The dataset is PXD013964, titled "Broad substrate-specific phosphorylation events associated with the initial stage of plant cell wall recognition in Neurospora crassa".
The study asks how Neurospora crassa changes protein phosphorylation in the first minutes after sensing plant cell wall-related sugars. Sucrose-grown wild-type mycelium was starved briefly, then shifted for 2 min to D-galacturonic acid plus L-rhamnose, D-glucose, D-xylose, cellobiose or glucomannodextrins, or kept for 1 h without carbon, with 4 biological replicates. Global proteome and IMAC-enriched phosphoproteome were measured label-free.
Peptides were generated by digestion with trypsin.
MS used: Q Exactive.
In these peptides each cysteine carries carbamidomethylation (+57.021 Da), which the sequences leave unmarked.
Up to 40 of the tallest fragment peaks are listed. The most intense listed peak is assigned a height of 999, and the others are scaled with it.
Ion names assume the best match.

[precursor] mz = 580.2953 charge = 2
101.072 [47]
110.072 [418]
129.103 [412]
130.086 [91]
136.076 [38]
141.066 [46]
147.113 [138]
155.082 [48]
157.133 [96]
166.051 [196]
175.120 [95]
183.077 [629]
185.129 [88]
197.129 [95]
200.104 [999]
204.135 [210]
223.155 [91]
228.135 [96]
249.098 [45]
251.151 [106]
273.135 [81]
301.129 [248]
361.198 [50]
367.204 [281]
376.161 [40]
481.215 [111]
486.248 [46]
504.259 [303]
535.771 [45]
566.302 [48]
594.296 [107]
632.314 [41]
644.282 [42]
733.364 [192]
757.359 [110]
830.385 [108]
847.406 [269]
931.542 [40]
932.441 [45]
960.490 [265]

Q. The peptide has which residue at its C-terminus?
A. It is lysine (K).

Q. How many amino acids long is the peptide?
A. Peptide length = 10 residues.

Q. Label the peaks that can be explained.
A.
147.113,y(1) +K
204.135,y(2) +G
504.259,y(4) +HY
632.314,y(5) +Q
733.364,y(6) +T
847.406,y(7) +N
960.490,y(8) +I
200.104,b(2) +AQ
129.103,y(1)-H2O
130.086,y(1)-NH3
486.248,y(4)-H2O
830.385,y(7)-NH3
535.771,y(9)-H2O(2+)
183.077,b(2)-NH3
228.135,int IN
273.135,int HY-CO
301.129,int HY
481.215,int NTQH
101.072,imm(Q)
110.072,imm(H)
136.076,imm(Y)

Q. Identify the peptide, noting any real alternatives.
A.
1. AQINTQHYGK (confident, 99%)

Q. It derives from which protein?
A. Proteasome subunit alpha type (pca-6, Q1K6X9), residues 116 to 125.

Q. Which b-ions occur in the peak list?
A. b2.

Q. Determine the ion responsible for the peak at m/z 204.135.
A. m/z 204.135 = y(2); the last 2 residues (GK), charge 1+.

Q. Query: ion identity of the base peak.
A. The ion b(2) accounts for m/z 200.104: the first 2 residues (AQ), charge 1+.